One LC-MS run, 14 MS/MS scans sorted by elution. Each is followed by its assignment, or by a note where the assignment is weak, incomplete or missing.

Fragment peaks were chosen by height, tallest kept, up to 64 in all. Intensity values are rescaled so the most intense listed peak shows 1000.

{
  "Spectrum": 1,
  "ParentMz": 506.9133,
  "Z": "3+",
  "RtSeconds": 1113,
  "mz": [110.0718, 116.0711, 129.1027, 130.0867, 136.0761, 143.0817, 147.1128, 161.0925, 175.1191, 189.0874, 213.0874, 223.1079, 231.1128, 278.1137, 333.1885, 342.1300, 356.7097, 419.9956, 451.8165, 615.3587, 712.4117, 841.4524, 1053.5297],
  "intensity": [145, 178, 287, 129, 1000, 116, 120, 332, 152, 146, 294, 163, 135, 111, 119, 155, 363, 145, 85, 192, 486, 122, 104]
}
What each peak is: imm(Y) 136.0761, y6 712.4117, y6^2 356.7097, a2 161.0925, int. PD 213.0874, y5 615.3587, int. PDE 342.1300, y1 175.1191, b2 189.0874, y7 841.4524, y3 333.1885, int. YN 278.1137, y9 1053.5297
Interpretation: TSYNPDEPPK[Carbamidomethyl]TGR
Match probability: 75%
Runners-up: none of these, 25%
Neutral mass: 1517.718 Da

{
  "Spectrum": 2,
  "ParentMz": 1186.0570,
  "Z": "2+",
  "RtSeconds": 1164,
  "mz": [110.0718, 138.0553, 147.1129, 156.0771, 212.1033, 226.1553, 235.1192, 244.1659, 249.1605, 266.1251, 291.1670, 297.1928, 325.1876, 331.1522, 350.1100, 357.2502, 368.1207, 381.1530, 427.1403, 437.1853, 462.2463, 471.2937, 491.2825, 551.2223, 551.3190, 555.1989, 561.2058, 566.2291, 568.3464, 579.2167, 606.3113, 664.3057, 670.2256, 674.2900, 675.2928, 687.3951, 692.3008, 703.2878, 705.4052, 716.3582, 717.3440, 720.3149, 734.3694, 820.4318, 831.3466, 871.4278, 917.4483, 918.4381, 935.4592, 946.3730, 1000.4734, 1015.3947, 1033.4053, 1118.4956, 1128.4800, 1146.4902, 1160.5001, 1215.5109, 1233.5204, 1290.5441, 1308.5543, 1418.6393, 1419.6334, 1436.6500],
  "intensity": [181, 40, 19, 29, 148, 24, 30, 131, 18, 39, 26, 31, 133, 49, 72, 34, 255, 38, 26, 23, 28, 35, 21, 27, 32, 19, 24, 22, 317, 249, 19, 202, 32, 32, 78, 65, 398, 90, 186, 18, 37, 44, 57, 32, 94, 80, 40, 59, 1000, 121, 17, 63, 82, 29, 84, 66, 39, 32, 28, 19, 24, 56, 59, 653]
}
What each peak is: none made
Interpretation: unassigned
Neutral mass: 2370.099 Da

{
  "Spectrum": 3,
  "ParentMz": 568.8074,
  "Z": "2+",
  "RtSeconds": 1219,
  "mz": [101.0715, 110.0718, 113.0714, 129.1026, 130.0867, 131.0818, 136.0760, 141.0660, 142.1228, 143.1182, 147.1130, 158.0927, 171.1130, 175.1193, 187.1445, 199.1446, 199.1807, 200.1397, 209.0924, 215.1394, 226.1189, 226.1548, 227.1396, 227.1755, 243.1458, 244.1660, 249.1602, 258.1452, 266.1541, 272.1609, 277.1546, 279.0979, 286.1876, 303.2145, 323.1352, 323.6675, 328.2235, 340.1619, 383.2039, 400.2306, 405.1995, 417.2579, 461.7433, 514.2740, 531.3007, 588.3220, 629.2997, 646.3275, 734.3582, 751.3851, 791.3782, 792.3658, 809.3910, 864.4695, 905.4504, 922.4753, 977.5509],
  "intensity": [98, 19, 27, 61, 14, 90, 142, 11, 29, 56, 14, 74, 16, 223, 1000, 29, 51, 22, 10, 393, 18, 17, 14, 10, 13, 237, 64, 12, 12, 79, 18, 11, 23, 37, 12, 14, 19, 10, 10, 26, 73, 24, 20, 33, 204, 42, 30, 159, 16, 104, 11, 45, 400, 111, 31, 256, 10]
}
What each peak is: a2 187.1445, y6 809.3910, b2 215.1394, y7 922.4753, y1 175.1193, y4 531.3007, y5 646.3275, imm(Y) 136.0760, y1-17 158.0927, y6^2 405.1995, int. IY-28 249.1602, int. LI-28 199.1807, y6-17 792.3658, y2 303.2145, y4-17 514.2740, y7-17 905.4504, y5-17 629.2997, y3-17 400.2306, y3 417.2579, y2-17 286.1876, y7^2 461.7433, b3 328.2235, int. IY 277.1546, y5^2 323.6675, int. NK 243.1458, y4^2 266.1541, int. YN[Deamidated] 279.0979, int. LI 227.1755
Interpretation: TLIYN[Deamidated]NNKR
Match probability: 99%
Runners-up: none
Mods: deamidation on N5
Neutral mass: 1135.600 Da

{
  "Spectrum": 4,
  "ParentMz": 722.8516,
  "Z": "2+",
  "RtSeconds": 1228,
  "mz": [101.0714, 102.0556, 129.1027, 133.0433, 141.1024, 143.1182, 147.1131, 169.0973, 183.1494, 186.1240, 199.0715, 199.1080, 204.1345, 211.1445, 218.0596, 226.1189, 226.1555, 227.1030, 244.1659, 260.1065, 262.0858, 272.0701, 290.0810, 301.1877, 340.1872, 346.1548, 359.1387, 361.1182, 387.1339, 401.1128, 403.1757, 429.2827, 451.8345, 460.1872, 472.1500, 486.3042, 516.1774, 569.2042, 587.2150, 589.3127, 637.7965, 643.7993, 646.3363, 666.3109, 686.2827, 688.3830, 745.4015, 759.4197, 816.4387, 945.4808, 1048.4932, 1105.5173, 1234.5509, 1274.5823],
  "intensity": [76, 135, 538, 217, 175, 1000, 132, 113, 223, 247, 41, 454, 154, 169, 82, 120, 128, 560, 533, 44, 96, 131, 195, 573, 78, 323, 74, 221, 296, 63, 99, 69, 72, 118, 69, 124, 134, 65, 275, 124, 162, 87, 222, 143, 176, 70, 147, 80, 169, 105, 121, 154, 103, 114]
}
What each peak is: y1-18 129.1027, y2 244.1659, int. PEC[Carbamidomethyl] 387.1339, int. PEC[Carbamidomethyl]EA 587.2150, a2 183.1494, y5 646.3363, int. C[Carbamidomethyl]EA 361.1182, imm(C(cam)) 133.0433, int. PEC[Carbamidomethyl]EAV 686.2827, y7 816.4387, b2 211.1445, y9 1105.5173, y6 745.4015, y11^2 666.3109, imm(E) 102.0556, int. PEC[Carbamidomethyl]E 516.1774, y1 147.1131, y2-18 226.1555, y4 486.3042, int. C[Carbamidomethyl]EAV 460.1872, y8 945.4808, y10 1234.5509, int. C[Carbamidomethyl]GK[Carbamidomethyl] 403.1757, b3 340.1872, y3 429.2827
Interpretation: LPEC[Carbamidomethyl]EAVC[Carbamidomethyl]GK[Carbamidomethyl]PK
Match probability: 60%
Runners-up: LPEC[Carbamidomethyl]E[Carbamidomethyl]AVC[Carbamidomethyl]GKPK, 10%; none of these, 30%
The peaks do not settle the modification site.
Neutral mass: 1443.689 Da

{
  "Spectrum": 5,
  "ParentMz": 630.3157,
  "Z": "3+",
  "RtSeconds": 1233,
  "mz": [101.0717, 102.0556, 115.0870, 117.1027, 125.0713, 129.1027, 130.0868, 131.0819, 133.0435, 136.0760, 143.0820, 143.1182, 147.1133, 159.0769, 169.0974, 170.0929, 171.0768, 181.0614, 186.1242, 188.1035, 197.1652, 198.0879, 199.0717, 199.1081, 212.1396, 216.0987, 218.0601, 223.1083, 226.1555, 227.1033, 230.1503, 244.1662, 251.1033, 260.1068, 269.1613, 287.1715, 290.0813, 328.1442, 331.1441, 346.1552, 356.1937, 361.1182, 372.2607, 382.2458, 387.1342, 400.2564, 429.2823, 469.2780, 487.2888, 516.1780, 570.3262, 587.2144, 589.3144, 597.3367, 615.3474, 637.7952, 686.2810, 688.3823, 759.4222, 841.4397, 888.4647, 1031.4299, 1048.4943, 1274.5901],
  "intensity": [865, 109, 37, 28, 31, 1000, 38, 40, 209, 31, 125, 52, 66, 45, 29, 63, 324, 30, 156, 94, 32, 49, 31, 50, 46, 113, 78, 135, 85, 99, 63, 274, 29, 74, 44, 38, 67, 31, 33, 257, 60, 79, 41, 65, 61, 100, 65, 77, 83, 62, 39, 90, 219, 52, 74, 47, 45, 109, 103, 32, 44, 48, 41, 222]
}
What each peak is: y1-18 129.1027, a1 101.0717, y2 244.1662, int. C[Carbamidomethyl]GK 346.1552, y11 1274.5901, y5 589.3144, imm(C(cam)) 133.0435, b2 216.0987, imm(E) 102.0556, y6 688.3823, y7 759.4222, int. GTKL 400.2564, a2 188.1035, int. PEC[Carbamidomethyl]EA 587.2144, y2-18 226.1555, int. C[Carbamidomethyl]EA 361.1182, b6 615.3474, y1 147.1133, y4 429.2823, int. PEC[Carbamidomethyl]E 516.1780, int. PEC[Carbamidomethyl] 387.1342, b6-18 597.3367, b2-18 198.0879, y11^2 637.7952, int. PEC[Carbamidomethyl]EAV 686.2810, int. GTK-18 269.1613, y8 888.4647, y3 372.2607, y9 1048.4943, int. GTK 287.1715, y1-17 130.0868, int. AVC[Carbamidomethyl] 331.1441, b8 841.4397
Interpretation: [Carbamidomethyl]-ASGTKLPEC[Carbamidomethyl]EAVC[Carbamidomethyl]GKPK
Match probability: 40%
Runners-up: ASGTK[Carbamidomethyl]LPEC[Carbamidomethyl]EAVC[Carbamidomethyl]GKPK, 30%; none of these, 30%
The peaks do not settle the modification site.
Neutral mass: 1887.925 Da

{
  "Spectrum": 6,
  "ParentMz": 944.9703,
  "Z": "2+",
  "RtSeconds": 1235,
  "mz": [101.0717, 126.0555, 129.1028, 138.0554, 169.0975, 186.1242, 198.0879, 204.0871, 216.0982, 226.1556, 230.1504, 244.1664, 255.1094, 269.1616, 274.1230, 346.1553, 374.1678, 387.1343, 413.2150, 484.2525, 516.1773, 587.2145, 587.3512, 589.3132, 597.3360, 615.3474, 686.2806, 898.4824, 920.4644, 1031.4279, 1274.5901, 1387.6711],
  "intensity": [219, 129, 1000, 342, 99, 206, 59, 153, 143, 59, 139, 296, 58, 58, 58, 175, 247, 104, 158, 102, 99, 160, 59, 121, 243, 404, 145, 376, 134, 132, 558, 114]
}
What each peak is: y1-18 129.1028, y11 1274.5901, b6 615.3474, y2 244.1664, b4 374.1678, b6-18 597.3360, a1 101.0717, int. GK 186.1242, int. C[Carbamidomethyl]GK 346.1553, int. PEC[Carbamidomethyl]EA 587.2145, int. PEC[Carbamidomethyl]EAV 686.2806, b2 216.0982, int. TK 230.1504, y5 589.3132, y12 1387.6711, int. PEC[Carbamidomethyl] 387.1343, b5-18 484.2525, int. PEC[Carbamidomethyl]E 516.1773, y2-18 226.1556, a6 587.3512, b2-18 198.0879, b3-18 255.1094
Interpretation: [Carbamidomethyl]-ASGTKLPEC[Carbamidomethyl]EAVC[Carbamidomethyl]GKPK
Match probability: 35%
Runners-up: none of these, 65%
Neutral mass: 1887.926 Da

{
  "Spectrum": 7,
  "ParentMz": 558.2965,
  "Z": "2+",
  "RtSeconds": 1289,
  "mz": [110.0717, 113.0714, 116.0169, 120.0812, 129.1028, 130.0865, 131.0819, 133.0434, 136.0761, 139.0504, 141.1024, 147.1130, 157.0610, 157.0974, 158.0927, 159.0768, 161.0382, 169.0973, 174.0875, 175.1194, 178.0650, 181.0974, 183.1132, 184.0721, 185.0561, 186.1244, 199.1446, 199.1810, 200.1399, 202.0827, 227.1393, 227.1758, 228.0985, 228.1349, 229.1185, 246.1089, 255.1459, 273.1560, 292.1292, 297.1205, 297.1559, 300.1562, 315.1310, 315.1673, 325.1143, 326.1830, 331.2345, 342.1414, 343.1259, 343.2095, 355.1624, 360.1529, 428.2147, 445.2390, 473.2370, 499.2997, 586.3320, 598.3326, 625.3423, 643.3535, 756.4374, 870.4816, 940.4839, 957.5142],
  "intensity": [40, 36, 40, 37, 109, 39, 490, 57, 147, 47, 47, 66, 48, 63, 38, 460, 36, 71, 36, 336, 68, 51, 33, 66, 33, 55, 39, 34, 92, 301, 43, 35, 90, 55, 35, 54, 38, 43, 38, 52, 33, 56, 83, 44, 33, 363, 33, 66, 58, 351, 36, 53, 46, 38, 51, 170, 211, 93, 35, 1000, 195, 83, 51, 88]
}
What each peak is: y7 643.3535, a2 131.0819, b2 159.0768, y3-17 326.1830, y3 343.2095, y1 175.1194, int. SN 202.0827, y6 586.3320, y8 756.4374, y5 499.2997, int. GV-28 129.1028, int. NL-28 200.1399, b3-18 228.0985, y10 957.5142, y9 870.4816, int. PA 169.0973, int. SN-18 184.0721, b4-18 342.1414, int. GV 157.0974, b4-17 343.1259, int. NL 228.1349, b3 246.1089, b4 360.1529, b5 473.2370, y10-17 940.4839, int. PA-28 141.1024, int. SNL 315.1673, y1-17 158.0927, a5 445.2390, int. SN-28 174.0875, y7-18 625.3423, int. SNL-18 297.1559
Interpretation: SASNLGSGVPAR
Match probability: 99%
Runners-up: none
Mods: none
Neutral mass: 1114.578 Da

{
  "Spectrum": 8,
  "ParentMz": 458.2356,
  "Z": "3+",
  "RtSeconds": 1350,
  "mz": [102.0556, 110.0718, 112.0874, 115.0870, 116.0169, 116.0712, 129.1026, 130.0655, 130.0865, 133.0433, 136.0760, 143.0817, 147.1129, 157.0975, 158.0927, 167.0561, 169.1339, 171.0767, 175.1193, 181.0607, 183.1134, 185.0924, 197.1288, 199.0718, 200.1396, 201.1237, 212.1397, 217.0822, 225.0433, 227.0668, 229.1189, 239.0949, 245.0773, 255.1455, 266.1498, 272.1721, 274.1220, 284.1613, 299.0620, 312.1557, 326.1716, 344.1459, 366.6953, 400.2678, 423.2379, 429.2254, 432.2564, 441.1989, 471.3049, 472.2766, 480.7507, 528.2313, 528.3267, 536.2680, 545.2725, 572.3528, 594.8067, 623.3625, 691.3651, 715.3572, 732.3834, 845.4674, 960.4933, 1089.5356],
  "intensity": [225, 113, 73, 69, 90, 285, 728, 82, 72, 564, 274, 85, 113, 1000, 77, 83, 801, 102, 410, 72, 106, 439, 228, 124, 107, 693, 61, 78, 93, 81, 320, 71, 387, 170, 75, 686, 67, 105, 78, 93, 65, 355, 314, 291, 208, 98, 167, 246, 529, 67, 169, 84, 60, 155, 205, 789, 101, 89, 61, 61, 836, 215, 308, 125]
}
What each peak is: a2 157.0975, y6 732.3834, int. PV-28 169.1339, y5 572.3528, int. VE-28 201.1237, y2 272.1721, imm(C(cam)) 133.0433, y4 471.3049, b2 185.0924, y1 175.1193, int. ED 245.0773, int. VED 344.1459, int. VE 229.1189, y6^2 366.6953, y8 960.4933, y3 400.2678, int. PVED 441.1989, int. PV 197.1288, imm(E) 102.0556, y7 845.4674, y7^2 423.2379, y9^2 545.2725, y2-17 255.1455, y8^2 480.7507, y9-18^2 536.2680, y9 1089.5356, int. AK 200.1396, b3 284.1613, y10^2 594.8067, y11^3 429.2254, b5 528.2313, int. ED-18 227.0668, int. ED-28 217.0822, y1-17 158.0927, b3-18 266.1498, imm(R-17) 112.0874, int. IC[Carbamidomethyl] 274.1220, int. PVE 326.1716, y6-17 715.3572
Interpretation: SPVEDIC[Carbamidomethyl]TAKPR
Match probability: 99%
Runners-up: none
Mods: carbamidomethylation on C7
Neutral mass: 1371.685 Da

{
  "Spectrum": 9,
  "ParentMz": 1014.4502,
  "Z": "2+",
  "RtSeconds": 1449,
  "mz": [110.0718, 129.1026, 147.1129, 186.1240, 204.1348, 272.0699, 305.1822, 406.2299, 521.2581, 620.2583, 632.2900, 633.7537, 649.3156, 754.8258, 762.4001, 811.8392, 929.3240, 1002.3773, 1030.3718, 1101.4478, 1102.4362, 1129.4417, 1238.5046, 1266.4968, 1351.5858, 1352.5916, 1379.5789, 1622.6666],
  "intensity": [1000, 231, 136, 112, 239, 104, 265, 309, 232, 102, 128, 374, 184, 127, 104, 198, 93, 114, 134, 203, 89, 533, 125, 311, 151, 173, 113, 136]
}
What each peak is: imm(H) 110.0718, b9 1129.4417, b10^2 633.7537, b10 1266.4968, y4 406.2299, y3 305.1822, y2 204.1348, y5 521.2581, y1-18 129.1026, a9 1101.4478, b13^2 811.8392, y6 649.3156, a11+i 1352.5916, a11 1351.5858, y1 147.1129, b13 1622.6666, b8 1030.3718, y6-17 632.2900, a10 1238.5046, a8 1002.3773, b11 1379.5789, y2-18 186.1240, b2 272.0699, y7 762.4001, b7 929.3240
Interpretation: C[Carbamidomethyl]Q[Ammonia-loss]EPC[Carbamidomethyl]RDTVHIQDTTGK
Match probability: 75%
Runners-up: none of these, 25%
Neutral mass: 2026.886 Da

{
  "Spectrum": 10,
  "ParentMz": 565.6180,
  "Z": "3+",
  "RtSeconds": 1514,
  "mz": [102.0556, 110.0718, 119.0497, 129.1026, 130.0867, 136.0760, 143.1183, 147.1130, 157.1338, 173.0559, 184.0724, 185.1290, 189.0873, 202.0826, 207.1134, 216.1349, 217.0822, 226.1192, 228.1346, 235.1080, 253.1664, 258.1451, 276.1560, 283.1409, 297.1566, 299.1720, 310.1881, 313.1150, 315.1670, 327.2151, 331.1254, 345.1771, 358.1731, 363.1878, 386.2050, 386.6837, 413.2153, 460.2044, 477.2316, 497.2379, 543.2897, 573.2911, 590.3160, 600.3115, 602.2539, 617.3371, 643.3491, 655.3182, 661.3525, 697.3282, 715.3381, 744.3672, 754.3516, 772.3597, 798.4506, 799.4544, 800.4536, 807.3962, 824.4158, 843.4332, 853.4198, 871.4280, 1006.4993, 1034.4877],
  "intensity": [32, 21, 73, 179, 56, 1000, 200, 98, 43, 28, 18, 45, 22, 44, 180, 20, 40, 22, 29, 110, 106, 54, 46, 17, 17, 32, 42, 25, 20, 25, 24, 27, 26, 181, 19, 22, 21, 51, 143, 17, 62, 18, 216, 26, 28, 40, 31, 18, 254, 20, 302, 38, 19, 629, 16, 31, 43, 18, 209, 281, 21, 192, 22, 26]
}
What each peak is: imm(Y) 136.0760, b7 772.3597, b6 715.3381, a8 843.4332, y6 661.3525, y5 590.3160, y7 824.4158, a1 143.1183, b8 871.4280, y3 363.1878, int. YA-28 207.1134, y1-18 129.1026, y4 477.2316, int. YA 235.1080, y1 147.1130, b4 543.2897, y1-17 130.0867, y2-18 258.1451, y4-17 460.2044, y2 276.1560, int. AL 185.1290, int. NS 202.0826, int. AL-28 157.1338, b2-17 310.1881, int. SE 217.0822, a7 744.3672, imm(E) 102.0556, int. ALN 299.1720, int. LN 228.1346, int. GD 173.0559, y3-18 345.1771, b5 600.3115, b6^2 358.1731, b9 1034.4877, b2 327.2151, int. NSE-18 313.1150, int. NSE 331.1254, b7^2 386.6837, int. SE-28 189.0873, a9 1006.4993, b8-18 853.4198, int. LNS 315.1670, b6-18 697.3282, b7-18 754.3516, int. ALNS 386.2050, y7-17 807.3962, int. NS-18 184.0724, y5-17 573.2911, int. LNS-18 297.1566
Interpretation: [Carbamidomethyl]-LRSEGDGVYALNSEK
Match probability: 75%
Runners-up: none of these, 25%
Neutral mass: 1693.832 Da

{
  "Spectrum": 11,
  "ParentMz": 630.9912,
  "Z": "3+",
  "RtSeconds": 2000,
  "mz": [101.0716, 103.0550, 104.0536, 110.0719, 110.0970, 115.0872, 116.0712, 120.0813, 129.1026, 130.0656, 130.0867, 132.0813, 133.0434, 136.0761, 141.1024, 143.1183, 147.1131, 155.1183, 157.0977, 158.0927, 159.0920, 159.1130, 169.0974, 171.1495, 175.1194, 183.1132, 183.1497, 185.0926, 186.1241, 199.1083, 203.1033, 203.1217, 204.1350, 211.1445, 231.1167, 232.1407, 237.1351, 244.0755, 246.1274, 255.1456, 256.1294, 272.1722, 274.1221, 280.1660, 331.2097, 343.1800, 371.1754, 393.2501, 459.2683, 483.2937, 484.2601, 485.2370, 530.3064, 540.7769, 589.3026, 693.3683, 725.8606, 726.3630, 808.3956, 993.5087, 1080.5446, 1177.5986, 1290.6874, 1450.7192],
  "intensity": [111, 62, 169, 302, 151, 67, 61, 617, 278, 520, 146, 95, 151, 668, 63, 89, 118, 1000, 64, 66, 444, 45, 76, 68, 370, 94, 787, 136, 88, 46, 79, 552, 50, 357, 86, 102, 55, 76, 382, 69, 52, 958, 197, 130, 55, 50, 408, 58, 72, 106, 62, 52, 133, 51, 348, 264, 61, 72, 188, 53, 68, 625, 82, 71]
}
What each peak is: imm(Y) 136.0761, y10 1177.5986, a2 203.1217, int. PIC[Carbamidomethyl] 371.1754, y1 175.1194, y10^2 589.3026, y6 693.3683, y7 808.3956, imm(M) 104.0536, imm(C(cam)) 133.0434, y5 530.3064, imm(Q) 101.0716, int. LPSK[Carbamidomethyl] 483.2937, y2 232.1407, b2 231.1167, y11 1290.6874, y12^2+i 726.3630, y4 459.2683, y12 1450.7192, y9 1080.5446, y1-17 158.0927, int. PIC[Carbamidomethyl]L 484.2601, y12^2 725.8606, y3 331.2097, y8 993.5087, int. PSK[Carbamidomethyl]D 485.2370, y9^2 540.7769
Interpretation: VMPIC[Carbamidomethyl]LPSK[Carbamidomethyl]DYAQVGR
Match probability: 90%
Runners-up: none
Mods: carbamidomethylation on C5 and carbamidomethylation on K9
Neutral mass: 1889.952 Da

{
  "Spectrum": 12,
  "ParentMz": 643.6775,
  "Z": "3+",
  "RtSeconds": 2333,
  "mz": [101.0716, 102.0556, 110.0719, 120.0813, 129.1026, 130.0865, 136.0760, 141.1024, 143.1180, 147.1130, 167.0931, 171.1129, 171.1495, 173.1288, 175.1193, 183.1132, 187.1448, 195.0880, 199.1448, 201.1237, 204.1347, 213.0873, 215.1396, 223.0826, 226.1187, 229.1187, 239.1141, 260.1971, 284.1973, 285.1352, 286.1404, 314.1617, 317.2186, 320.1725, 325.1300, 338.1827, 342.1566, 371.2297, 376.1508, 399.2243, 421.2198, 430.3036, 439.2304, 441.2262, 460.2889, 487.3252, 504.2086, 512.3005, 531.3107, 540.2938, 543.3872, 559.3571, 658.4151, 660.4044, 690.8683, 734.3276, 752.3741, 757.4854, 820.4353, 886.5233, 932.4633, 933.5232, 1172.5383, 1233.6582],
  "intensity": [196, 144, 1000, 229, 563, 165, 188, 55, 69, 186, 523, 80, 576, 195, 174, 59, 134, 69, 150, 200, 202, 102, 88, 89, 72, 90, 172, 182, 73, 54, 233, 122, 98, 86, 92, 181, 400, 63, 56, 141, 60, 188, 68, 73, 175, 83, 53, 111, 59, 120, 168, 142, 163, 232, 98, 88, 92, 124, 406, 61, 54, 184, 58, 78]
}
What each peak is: imm(H) 110.0719, a2 171.1495, y1-18 129.1026, int. DIG 286.1404, imm(F) 120.0813, imm(Q) 101.0716, y4 430.3036, imm(Y) 136.0760, y1 147.1130, y2 260.1971, y5 543.3872, y1-17 130.0865, y6 658.4151, b2 199.1448, imm(E) 102.0556, int. DIGL 399.2243, y3^2 187.1448, y7 757.4854, b4 540.2938, a4 512.3005, b6 752.3741, int. VFH[Carbamidomethyl] 441.2262, int. IGL 284.1973, y8 886.5233, b9 1172.5383, int. PDY 376.1508, int. PDYQ 504.2086
Interpretation: VVFH[Carbamidomethyl]PDYQEVDIGLIK
Match probability: 60%
Runners-up: [Carbamidomethyl]-VVFHPDYQEVDIGLIK, 15%; none of these, 25%
The peaks do not settle the modification site.
Neutral mass: 1928.011 Da

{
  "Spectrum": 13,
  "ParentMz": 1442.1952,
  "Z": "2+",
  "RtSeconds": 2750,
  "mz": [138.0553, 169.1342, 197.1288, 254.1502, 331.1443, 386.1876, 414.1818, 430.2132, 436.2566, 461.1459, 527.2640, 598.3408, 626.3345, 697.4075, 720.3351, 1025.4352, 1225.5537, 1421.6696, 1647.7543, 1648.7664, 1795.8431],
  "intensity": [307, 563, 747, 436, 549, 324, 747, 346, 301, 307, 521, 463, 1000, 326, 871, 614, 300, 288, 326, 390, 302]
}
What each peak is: b6 626.3345, y6 720.3351, b2 197.1288, int. PVGC[Carbamidomethyl] 414.1818, y8 1025.4352, a2 169.1342, int. GC[Carbamidomethyl]L 331.1443, int. PVGC[Carbamidomethyl]L 527.2640, a6 598.3408, int. PVG 254.1502, int. VGC[Carbamidomethyl]L 430.2132, int. NC[Carbamidomethyl]DA 461.1459, y10 1225.5537, y12 1421.6696
Interpretation: VPVGC[Carbamidomethyl]LVSNYFPEPVTVSW[Dioxidation]NC[Carbamidomethyl]DALK
Match probability: 40%
Runners-up: none of these, 60%
Neutral mass: 2882.376 Da

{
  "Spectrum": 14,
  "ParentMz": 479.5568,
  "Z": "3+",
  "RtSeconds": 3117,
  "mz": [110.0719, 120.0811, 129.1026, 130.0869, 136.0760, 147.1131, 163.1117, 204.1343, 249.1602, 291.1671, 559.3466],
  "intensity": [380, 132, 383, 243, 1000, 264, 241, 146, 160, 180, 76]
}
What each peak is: y1-18 129.1026, y1 147.1131, y1-17 130.0869, y3 291.1671, y2 204.1343
Interpretation: VNGC[Carbamidomethyl]STPLGMESGK
Match probability: 60%
Runners-up: none of these, 40%
Neutral mass: 1435.649 Da

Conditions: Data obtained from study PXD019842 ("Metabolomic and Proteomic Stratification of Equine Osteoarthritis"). Species: Equus caballus. Recorded for this sample: material: synovial fluid; extract: native (no depletion). The digestion used trypsin. Which instrument? Q Exactive.